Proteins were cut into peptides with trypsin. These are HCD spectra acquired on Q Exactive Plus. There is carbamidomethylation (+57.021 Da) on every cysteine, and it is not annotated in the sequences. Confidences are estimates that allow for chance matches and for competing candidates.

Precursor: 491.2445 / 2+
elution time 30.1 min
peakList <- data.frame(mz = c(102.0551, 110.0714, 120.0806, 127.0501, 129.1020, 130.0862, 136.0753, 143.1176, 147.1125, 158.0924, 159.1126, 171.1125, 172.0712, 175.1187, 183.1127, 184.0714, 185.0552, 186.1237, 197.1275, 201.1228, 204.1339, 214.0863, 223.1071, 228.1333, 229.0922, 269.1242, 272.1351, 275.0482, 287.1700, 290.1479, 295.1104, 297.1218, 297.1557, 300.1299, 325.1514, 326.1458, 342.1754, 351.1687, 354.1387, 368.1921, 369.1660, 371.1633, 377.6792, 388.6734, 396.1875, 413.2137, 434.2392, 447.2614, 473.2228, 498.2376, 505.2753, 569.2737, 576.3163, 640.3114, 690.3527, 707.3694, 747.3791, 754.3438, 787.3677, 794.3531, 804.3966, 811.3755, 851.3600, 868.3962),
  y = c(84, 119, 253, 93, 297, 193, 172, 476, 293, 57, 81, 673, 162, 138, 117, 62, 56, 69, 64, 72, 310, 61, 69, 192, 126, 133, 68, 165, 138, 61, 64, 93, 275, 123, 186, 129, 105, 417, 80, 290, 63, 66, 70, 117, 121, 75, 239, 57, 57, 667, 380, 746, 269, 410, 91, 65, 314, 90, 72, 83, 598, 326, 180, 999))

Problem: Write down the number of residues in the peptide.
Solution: Its length is 10 residues.

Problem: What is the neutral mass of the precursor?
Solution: Mass (neutral) 980.474 Da, computed as (m/z − 1.00728) × 2.

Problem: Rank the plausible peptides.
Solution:
  LGGNAAFM(ox)GK | 99%

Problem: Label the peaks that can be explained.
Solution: 147.1125: y1; 204.1339: y2; 351.1687: y3; 498.2376: y4; 569.2737: y5; 640.3114: y6; 377.6792: y7^2+; 811.3755: y8; 868.3962: y9; 171.1125: b2; 228.1333: b3; 342.1754: b4; 413.2137: b5; 129.1020: y1-H2O; 130.0862: y1-NH3; 186.1237: y2-H2O; 287.1700: y3-CH4SO; 434.2392: y4-CH4SO; 505.2753: y5-CH4SO; 576.3163: y6-CH4SO; 690.3527: y7-CH4SO; 369.1660: y7-NH3^2+; 747.3791: y8-CH4SO; 794.3531: y8-NH3; 804.3966: y9-CH4SO; 325.1514: b4-NH3; 396.1875: b5-NH3; 143.1176: a2; 172.0712: internal-GN; 229.0922: internal-GGN; 290.1479: internal-AAF; 295.1104: internal-FM(ox); 300.1299: internal-GGNA; 120.0806: imm(F)

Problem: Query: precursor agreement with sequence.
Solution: Taking 491.2448 as the calculated m/z, the error equals -0.5 ppm.

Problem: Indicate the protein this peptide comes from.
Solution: fructokinase (AXG93_285s1090, A0A176VSY5), residues 253 to 262; number of other genes with the same peptide: 1.

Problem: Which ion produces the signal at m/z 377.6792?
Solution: At m/z 377.6792: y7^2+, corresponding to the last 7 residues (NAAFMGK), charge 2+.

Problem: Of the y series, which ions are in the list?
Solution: y1, y2, y3, y4, y5, y6, y7, y8 and y9.